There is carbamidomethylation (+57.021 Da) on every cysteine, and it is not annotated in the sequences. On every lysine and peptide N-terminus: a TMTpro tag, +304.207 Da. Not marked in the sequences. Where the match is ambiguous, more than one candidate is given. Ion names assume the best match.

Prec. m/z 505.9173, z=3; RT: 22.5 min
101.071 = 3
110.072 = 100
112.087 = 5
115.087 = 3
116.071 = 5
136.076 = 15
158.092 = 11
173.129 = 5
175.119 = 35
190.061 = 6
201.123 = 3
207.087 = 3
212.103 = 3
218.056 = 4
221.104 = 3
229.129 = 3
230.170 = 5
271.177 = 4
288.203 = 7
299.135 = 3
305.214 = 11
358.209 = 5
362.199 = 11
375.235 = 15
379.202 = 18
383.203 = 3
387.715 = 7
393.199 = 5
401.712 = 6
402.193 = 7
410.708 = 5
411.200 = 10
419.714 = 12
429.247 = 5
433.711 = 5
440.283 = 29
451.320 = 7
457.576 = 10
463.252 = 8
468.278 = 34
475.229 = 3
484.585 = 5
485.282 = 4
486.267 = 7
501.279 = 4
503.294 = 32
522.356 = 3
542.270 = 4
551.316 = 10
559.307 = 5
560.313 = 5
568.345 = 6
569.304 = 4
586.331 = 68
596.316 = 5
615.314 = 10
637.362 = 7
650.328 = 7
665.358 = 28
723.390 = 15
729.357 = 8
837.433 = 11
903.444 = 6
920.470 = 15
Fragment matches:
| m/z | ion |
|---|---|
| 175.119 | y1 |
| 288.203 | y2 |
| 375.235 | y3 |
| 503.294 | y4 |
| 650.328 | y5 |
| 468.278 | b1 |
| 615.314 | b2 |
| 729.357 | b3 |
| 433.711 | b4++ |
| 158.092 | y1-NH3 |
| 271.177 | y2-NH3 |
| 358.209 | y3-NH3 |
| 485.282 | y4-H2O |
| 486.267 | y4-NH3 |
| 586.331 | y5-CH4SO |
| 723.390 | y6-CH4SO |
| 837.433 | y7-CH4SO |
| 551.316 | b2-CH4SO |
| 665.358 | b3-CH4SO |
| 440.283 | a1 |
| 484.585 | p-CH4SO+++ |
| 173.129 | int. SL-CO |
| 201.123 | int. SL |
| 101.071 | imm. Q |
| 110.072 | imm. H |
| 112.087 | imm. R-NH3 |
| 136.076 | imm. Y |
| 305.214 | intact tag |
Interpretation: YM(ox)NHM(ox)QSLR - high
Molecular formula: C57[13C]7H103N17[15N]2O19S2 | Error: +0.4 ppm | Explained intensity: 69% | Backbone bonds with an ion: 8 of 8 | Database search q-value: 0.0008 | Taxon: Homo sapiens

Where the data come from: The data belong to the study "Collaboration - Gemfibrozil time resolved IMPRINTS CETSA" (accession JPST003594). The sample was taken from Homo sapiens. Sample conditions: strain: PC3; fraction: 7. Proteins were subjected to digestion with trypsin. Note that the data were acquired on Q Exactive with HCD fragmentation.